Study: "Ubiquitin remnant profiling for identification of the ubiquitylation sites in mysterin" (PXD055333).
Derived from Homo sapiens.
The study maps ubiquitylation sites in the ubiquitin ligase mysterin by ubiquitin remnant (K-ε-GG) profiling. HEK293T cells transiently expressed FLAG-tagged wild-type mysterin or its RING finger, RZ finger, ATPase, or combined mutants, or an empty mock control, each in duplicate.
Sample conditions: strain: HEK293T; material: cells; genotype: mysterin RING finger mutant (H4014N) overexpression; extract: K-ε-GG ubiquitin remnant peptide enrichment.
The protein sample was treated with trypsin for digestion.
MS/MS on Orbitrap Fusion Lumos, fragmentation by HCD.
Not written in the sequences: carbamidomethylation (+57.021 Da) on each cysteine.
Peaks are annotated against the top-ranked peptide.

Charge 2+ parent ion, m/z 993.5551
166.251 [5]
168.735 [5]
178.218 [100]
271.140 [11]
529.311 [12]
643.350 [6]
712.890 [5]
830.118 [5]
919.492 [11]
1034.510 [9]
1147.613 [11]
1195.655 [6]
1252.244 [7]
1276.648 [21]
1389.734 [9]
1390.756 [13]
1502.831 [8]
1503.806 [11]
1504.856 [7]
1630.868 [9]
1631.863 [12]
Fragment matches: 529.311 y5, 643.350 y6, 919.492 y8, 1034.510 y9, 1147.613 y10, 1276.648 y11, 1389.734 y12, 1502.831 y13, 1630.868 y14, 1631.863 y14+i
Sequence: IK[GG]QLIELDYLNPGSIR, 99%
Modified residues: a diglycine remnant of ubiquitin on K2
Molecular formula: C89H148N24O27
Matched intensity: 38%
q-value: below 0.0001
Residues the ladder does not order: I1-K2, Y9-L10, P12-R16